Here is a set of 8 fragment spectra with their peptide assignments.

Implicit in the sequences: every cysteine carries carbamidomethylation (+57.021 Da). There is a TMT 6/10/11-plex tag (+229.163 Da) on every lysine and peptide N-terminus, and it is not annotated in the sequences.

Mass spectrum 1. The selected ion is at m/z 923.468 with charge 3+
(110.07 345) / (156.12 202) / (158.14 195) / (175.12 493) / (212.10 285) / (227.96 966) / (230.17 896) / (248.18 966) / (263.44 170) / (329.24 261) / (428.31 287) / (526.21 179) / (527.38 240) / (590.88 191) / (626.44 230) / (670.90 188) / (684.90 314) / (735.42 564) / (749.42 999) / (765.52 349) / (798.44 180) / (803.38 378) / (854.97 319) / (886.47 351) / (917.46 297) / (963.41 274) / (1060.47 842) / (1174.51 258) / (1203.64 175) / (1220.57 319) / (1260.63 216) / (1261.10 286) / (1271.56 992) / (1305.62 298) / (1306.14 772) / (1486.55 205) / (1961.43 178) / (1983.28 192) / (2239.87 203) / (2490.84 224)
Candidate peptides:
#1 VVVVRPETVCEPNPCGPNSICR | 99%
Elemental formula: C113[13C]4H195N34[15N]O36S3
Intensity explained: 54%
Neutral mass: 2767.382 Da
Order not shown by the fragments: R5-C10, G16-C21
Peak labels:
(110.07 345) (unassigned) / (156.12 202) (unassigned) / (158.14 195) (unassigned) / (175.12 493) (y1) / (212.10 285) (int. PN) / (227.96 966) (unassigned) / (230.17 896) (whole tag) / (248.18 966) (unassigned) / (263.44 170) (unassigned) / (329.24 261) (b1) / (428.31 287) (b2) / (526.21 179) (int. PNPCG) / (527.38 240) (b3) / (590.88 191) (unassigned) / (626.44 230) (b4) / (670.90 188) (unassigned) / (684.90 314) (b10^2+) / (735.42 564) (unassigned) / (749.42 999) (b11^2+) / (765.52 349) (b5-17) / (798.44 180) (unassigned) / (803.38 378) (y7) / (854.97 319) (b13^2+) / (886.47 351) (unassigned) / (917.46 297) (p-18^3+) / (963.41 274) (y8) / (1060.47 842) (y9) / (1174.51 258) (y10) / (1203.64 175) (unassigned) / (1220.57 319) (y21^2+) / (1260.63 216) (unassigned) / (1261.10 286) (unassigned) / (1271.56 992) (y11) / (1305.62 298) (unassigned) / (1306.14 772) (unassigned) / (1486.55 205) (unassigned) / (1961.43 178) (unassigned) / (1983.28 192) (unassigned) / (2239.87 203) (unassigned) / (2490.84 224) (unassigned)

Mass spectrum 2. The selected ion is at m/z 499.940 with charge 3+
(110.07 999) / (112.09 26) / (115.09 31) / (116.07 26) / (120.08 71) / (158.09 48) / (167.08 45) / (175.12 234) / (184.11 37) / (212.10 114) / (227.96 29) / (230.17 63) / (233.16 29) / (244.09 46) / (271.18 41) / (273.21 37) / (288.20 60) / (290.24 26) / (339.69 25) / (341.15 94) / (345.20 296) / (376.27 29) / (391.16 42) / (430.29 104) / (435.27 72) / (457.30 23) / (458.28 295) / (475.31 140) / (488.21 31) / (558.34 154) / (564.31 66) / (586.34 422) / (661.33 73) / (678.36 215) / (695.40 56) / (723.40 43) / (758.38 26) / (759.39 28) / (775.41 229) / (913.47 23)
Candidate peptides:
#1 DLQHPNEFLR | 99%
Elemental formula: C64[13C]4H105N18[15N]O19
Intensity explained: 89%
Neutral mass: 1496.798 Da
Order not shown by the fragments: none
Peak labels:
(110.07 999) (Imm-H) / (112.09 26) (Imm-R-17) / (115.09 31) (unassigned) / (116.07 26) (unassigned) / (120.08 71) (Imm-F) / (158.09 48) (y1-17) / (167.08 45) (unassigned) / (175.12 234) (y1) / (184.11 37) (int. PN-28) / (212.10 114) (int. PN) / (227.96 29) (unassigned) / (230.17 63) (whole tag) / (233.16 29) (unassigned) / (244.09 46) (int. NE) / (271.18 41) (y2-17) / (273.21 37) (unassigned) / (288.20 60) (y2) / (290.24 26) (unassigned) / (339.69 25) (unassigned) / (341.15 94) (int. PNE) / (345.20 296) (b1) / (376.27 29) (unassigned) / (391.16 42) (int. NEF) / (430.29 104) (a2) / (435.27 72) (y3) / (457.30 23) (unassigned) / (458.28 295) (b2) / (475.31 140) (unassigned) / (488.21 31) (int. PNEF) / (558.34 154) (a3) / (564.31 66) (y4) / (586.34 422) (b3) / (661.33 73) (y5-17) / (678.36 215) (y5) / (695.40 56) (a4) / (723.40 43) (b4) / (758.38 26) (y6-17) / (759.39 28) (unassigned) / (775.41 229) (y6) / (913.47 23) (unassigned)

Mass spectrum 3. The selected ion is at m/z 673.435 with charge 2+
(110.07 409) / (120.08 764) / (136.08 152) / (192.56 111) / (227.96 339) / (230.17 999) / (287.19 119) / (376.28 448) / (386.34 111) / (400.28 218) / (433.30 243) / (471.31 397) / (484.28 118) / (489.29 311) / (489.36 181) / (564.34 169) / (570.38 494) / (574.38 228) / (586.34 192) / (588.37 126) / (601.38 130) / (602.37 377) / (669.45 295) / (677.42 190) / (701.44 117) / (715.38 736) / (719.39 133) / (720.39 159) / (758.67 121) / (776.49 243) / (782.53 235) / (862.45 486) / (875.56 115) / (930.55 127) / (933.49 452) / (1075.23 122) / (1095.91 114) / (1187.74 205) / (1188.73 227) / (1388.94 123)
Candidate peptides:
#1 GLAVVLMGK | 99%
Elemental formula: C56[13C]8H114N12[15N]2O14S
Intensity explained: 38%
Neutral mass: 1344.855 Da
Order not shown by the fragments: none
Peak labels:
(110.07 409) (unassigned) / (120.08 764) (unassigned) / (136.08 152) (unassigned) / (192.56 111) (unassigned) / (227.96 339) (unassigned) / (230.17 999) (whole tag) / (287.19 119) (b1) / (376.28 448) (y1) / (386.34 111) (unassigned) / (400.28 218) (b2) / (433.30 243) (y2) / (471.31 397) (b3) / (484.28 118) (unassigned) / (489.29 311) (unassigned) / (489.36 181) (unassigned) / (564.34 169) (y3) / (570.38 494) (b4) / (574.38 228) (unassigned) / (586.34 192) (unassigned) / (588.37 126) (unassigned) / (601.38 130) (unassigned) / (602.37 377) (unassigned) / (669.45 295) (b5) / (677.42 190) (y4) / (701.44 117) (unassigned) / (715.38 736) (unassigned) / (719.39 133) (unassigned) / (720.39 159) (unassigned) / (758.67 121) (unassigned) / (776.49 243) (y5) / (782.53 235) (b6) / (862.45 486) (unassigned) / (875.56 115) (y6) / (930.55 127) (unassigned) / (933.49 452) (unassigned) / (1075.23 122) (unassigned) / (1095.91 114) (unassigned) / (1187.74 205) (unassigned) / (1188.73 227) (unassigned) / (1388.94 123) (unassigned)

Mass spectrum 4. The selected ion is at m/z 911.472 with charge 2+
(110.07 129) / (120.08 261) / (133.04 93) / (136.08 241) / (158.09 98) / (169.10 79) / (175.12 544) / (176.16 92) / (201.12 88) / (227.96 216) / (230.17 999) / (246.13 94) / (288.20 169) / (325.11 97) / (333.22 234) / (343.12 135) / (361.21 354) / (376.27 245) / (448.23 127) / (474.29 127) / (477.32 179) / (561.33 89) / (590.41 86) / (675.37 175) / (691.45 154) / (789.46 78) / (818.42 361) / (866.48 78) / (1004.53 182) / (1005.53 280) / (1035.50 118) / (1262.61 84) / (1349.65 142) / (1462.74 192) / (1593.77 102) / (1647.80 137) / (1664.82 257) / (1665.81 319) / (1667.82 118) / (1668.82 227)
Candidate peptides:
#1 MLSNLTDLQECIR | 99%
Elemental formula: C73[13C]4H133N20[15N]O25S2
Intensity explained: 46%
Neutral mass: 1820.929 Da
Order not shown by the fragments: L5-D7, L8-E10
Peak labels:
(110.07 129) (unassigned) / (120.08 261) (unassigned) / (133.04 93) (Imm-C(cam)) / (136.08 241) (unassigned) / (158.09 98) (y1-17) / (169.10 79) (unassigned) / (175.12 544) (y1) / (176.16 92) (unassigned) / (201.12 88) (unassigned) / (227.96 216) (unassigned) / (230.17 999) (whole tag) / (246.13 94) (unassigned) / (288.20 169) (y2) / (325.11 97) (unassigned) / (333.22 234) (a1) / (343.12 135) (unassigned) / (361.21 354) (b1) / (376.27 245) (unassigned) / (448.23 127) (y3) / (474.29 127) (b2) / (477.32 179) (unassigned) / (561.33 89) (b3) / (590.41 86) (unassigned) / (675.37 175) (b4) / (691.45 154) (unassigned) / (789.46 78) (unassigned) / (818.42 361) (y6) / (866.48 78) (unassigned) / (1004.53 182) (b7) / (1005.53 280) (unassigned) / (1035.50 118) (unassigned) / (1262.61 84) (unassigned) / (1349.65 142) (unassigned) / (1462.74 192) (unassigned) / (1593.77 102) (unassigned) / (1647.80 137) (unassigned) / (1664.82 257) (unassigned) / (1665.81 319) (unassigned) / (1667.82 118) (unassigned) / (1668.82 227) (unassigned)

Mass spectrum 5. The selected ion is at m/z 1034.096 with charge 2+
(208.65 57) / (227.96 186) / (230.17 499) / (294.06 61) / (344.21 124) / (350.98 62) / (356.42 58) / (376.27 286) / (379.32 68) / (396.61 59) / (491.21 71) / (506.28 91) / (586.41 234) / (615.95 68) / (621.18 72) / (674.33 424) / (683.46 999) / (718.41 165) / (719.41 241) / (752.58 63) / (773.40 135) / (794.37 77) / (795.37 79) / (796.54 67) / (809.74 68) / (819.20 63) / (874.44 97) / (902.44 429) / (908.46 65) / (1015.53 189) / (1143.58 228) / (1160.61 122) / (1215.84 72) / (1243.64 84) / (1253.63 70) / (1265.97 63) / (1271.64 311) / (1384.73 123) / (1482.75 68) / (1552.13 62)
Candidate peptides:
#1 NSQDVELQQLPPLK | 99%
Elemental formula: C86[13C]8H157N21[15N]2O28
Intensity explained: 68%
Neutral mass: 2066.177 Da
Order not shown by the fragments: S2-D4, P12-L13
Peak labels:
(208.65 57) (unassigned) / (227.96 186) (unassigned) / (230.17 499) (whole tag) / (294.06 61) (unassigned) / (344.21 124) (b1) / (350.98 62) (unassigned) / (356.42 58) (unassigned) / (376.27 286) (y1) / (379.32 68) (unassigned) / (396.61 59) (unassigned) / (491.21 71) (unassigned) / (506.28 91) (unassigned) / (586.41 234) (y3) / (615.95 68) (unassigned) / (621.18 72) (unassigned) / (674.33 424) (b4) / (683.46 999) (y4) / (718.41 165) (unassigned) / (719.41 241) (unassigned) / (752.58 63) (unassigned) / (773.40 135) (b5) / (794.37 77) (unassigned) / (795.37 79) (unassigned) / (796.54 67) (y5) / (809.74 68) (unassigned) / (819.20 63) (unassigned) / (874.44 97) (a6) / (902.44 429) (b6) / (908.46 65) (unassigned) / (1015.53 189) (b7) / (1143.58 228) (b8) / (1160.61 122) (unassigned) / (1215.84 72) (unassigned) / (1243.64 84) (a9) / (1253.63 70) (b9-18) / (1265.97 63) (unassigned) / (1271.64 311) (b9) / (1384.73 123) (b10) / (1482.75 68) (unassigned) / (1552.13 62) (unassigned)

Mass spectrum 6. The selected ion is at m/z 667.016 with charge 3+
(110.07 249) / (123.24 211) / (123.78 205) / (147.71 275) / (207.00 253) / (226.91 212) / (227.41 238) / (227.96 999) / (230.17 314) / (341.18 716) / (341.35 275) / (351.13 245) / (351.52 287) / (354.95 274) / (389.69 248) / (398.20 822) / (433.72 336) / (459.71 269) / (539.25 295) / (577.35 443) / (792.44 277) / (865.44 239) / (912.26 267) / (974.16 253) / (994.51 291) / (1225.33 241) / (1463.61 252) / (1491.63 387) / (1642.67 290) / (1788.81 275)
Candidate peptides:
#1 EAHNNANNLSQSNK | 90%
Elemental formula: C76[13C]8H137N25[15N]2O29
Intensity explained: 37%
Neutral mass: 1998.026 Da
Order not shown by the fragments: E1-N4, N7-L9, S10-Q11, S12-K14
Peak labels:
(110.07 249) (Imm-H) / (123.24 211) (unassigned) / (123.78 205) (unassigned) / (147.71 275) (unassigned) / (207.00 253) (unassigned) / (226.91 212) (unassigned) / (227.41 238) (unassigned) / (227.96 999) (unassigned) / (230.17 314) (whole tag) / (341.18 716) (b4^2+) / (341.35 275) (unassigned) / (351.13 245) (unassigned) / (351.52 287) (unassigned) / (354.95 274) (unassigned) / (389.69 248) (b5-17^2+) / (398.20 822) (b5^2+) / (433.72 336) (b6^2+) / (459.71 269) (unassigned) / (539.25 295) (b8-17^2+) / (577.35 443) (y3) / (792.44 277) (y5) / (865.44 239) (unassigned) / (912.26 267) (unassigned) / (974.16 253) (unassigned) / (994.51 291) (unassigned) / (1225.33 241) (unassigned) / (1463.61 252) (unassigned) / (1491.63 387) (unassigned) / (1642.67 290) (unassigned) / (1788.81 275) (unassigned)

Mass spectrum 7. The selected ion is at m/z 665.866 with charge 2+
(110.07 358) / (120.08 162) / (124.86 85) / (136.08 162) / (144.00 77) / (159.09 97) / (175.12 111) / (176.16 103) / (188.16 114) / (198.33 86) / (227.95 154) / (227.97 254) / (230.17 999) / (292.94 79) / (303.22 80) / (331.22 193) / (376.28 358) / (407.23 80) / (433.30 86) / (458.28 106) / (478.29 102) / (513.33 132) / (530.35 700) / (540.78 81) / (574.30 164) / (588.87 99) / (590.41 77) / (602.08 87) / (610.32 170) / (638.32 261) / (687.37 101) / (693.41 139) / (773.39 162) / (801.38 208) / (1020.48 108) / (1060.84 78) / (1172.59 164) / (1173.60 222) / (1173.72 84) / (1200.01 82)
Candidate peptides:
#1 TFCYPGK | 99%
Elemental formula: C56[13C]8H97N11[15N]2O15S
Intensity explained: 54%
Neutral mass: 1329.717 Da
Order not shown by the fragments: none
Peak labels:
(110.07 358) (unassigned) / (120.08 162) (Imm-F) / (124.86 85) (unassigned) / (136.08 162) (Imm-Y) / (144.00 77) (unassigned) / (159.09 97) (unassigned) / (175.12 111) (unassigned) / (176.16 103) (unassigned) / (188.16 114) (unassigned) / (198.33 86) (unassigned) / (227.95 154) (unassigned) / (227.97 254) (unassigned) / (230.17 999) (whole tag) / (292.94 79) (unassigned) / (303.22 80) (a1) / (331.22 193) (b1) / (376.28 358) (y1) / (407.23 80) (unassigned) / (433.30 86) (y2) / (458.28 106) (unassigned) / (478.29 102) (b2) / (513.33 132) (unassigned) / (530.35 700) (y3) / (540.78 81) (unassigned) / (574.30 164) (unassigned) / (588.87 99) (unassigned) / (590.41 77) (unassigned) / (602.08 87) (unassigned) / (610.32 170) (a3) / (638.32 261) (b3) / (687.37 101) (unassigned) / (693.41 139) (y4) / (773.39 162) (a4) / (801.38 208) (b4) / (1020.48 108) (unassigned) / (1060.84 78) (unassigned) / (1172.59 164) (unassigned) / (1173.60 222) (unassigned) / (1173.72 84) (unassigned) / (1200.01 82) (unassigned)

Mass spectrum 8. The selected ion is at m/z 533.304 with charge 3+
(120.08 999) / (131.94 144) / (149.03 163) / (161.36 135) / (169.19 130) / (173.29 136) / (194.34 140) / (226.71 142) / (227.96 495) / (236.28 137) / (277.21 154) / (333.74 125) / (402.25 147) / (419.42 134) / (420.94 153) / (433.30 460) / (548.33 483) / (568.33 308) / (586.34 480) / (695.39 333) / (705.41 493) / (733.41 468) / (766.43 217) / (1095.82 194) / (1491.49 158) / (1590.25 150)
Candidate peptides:
#1 ATPSFVAFDGK | 99%
Elemental formula: C69[13C]8H118N14[15N]2O20
Intensity explained: 62%
Neutral mass: 1596.890 Da
Order not shown by the fragments: A1-T2, P3-S4, G10-K11
Peak labels:
(120.08 999) (Imm-F) / (131.94 144) (unassigned) / (149.03 163) (unassigned) / (161.36 135) (unassigned) / (169.19 130) (unassigned) / (173.29 136) (unassigned) / (194.34 140) (unassigned) / (226.71 142) (unassigned) / (227.96 495) (unassigned) / (236.28 137) (unassigned) / (277.21 154) (unassigned) / (333.74 125) (unassigned) / (402.25 147) (b2) / (419.42 134) (unassigned) / (420.94 153) (unassigned) / (433.30 460) (y2) / (548.33 483) (y3) / (568.33 308) (b4-18) / (586.34 480) (b4) / (695.39 333) (y4) / (705.41 493) (a5) / (733.41 468) (b5) / (766.43 217) (y5) / (1095.82 194) (unassigned) / (1491.49 158) (unassigned) / (1590.25 150) (unassigned)

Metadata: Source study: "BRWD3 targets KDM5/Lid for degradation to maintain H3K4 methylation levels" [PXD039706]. The origin of the sample is Drosophila melanogaster. Sample details: material: embryos; time: 18-24 h after egg laying; extract: anti-HA immunoprecipitation; mixed conditions: BRWD3-HA IP and Oregon-R control IP, 3 replicates each. Protease: trypsin. Spectra were recorded on Orbitrap Fusion using HCD fragmentation.